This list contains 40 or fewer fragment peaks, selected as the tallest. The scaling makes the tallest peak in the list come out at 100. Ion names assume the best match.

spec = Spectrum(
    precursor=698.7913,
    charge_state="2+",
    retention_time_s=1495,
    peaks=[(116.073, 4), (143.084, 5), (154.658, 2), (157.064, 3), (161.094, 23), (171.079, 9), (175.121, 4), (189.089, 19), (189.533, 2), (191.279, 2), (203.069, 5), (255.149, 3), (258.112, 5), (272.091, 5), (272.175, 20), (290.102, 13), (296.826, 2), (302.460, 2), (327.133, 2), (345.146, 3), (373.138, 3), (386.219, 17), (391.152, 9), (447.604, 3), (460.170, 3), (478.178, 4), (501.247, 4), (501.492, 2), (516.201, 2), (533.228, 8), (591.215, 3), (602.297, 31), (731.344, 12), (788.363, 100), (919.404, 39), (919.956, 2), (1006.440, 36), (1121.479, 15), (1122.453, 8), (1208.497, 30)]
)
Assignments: 175.12 [y(1) +R]; 272.18 [y(2) +P]; 386.22 [y(3) +N]; 501.25 [y(4) +D]; 602.30 [y(5) +T]; 731.34 [y(6) +E]; 788.36 [y(7) +G]; 919.40 [y(8) +M]; 1006.44 [y(9) +S]; 1208.50 [y(11) +SD]; 189.09 [b(2) +TS]; 391.15 [b(4) +SD]; 478.18 [b(5) +S]; 255.15 [y(2)-NH3]; 171.08 [b(2)-H2O]; 258.11 [b(3)-H2O]; 373.14 [b(4)-H2O]; 460.17 [b(5)-H2O]; 591.22 [b(6)-H2O]; 161.09 [a(2)]; 203.07 [int. SD]; 272.09 [int. SSD-H2O]; 290.10 [int. SSD]; 327.13 [int. DNP]
Shortlist:
1. TSSDSMGETDNPR (prob. 99%)
Mods: none; Molecular formula: C52H85N17O26S; Explained intensity: 86%; Backbone bonds with an ion: 10 of 12; Observed mass: 1395.568 Da; Stretches of unproven order: T1-S2, S3-D4

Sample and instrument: Organism(s): Homo sapiens. Fragmentation mode: HCD.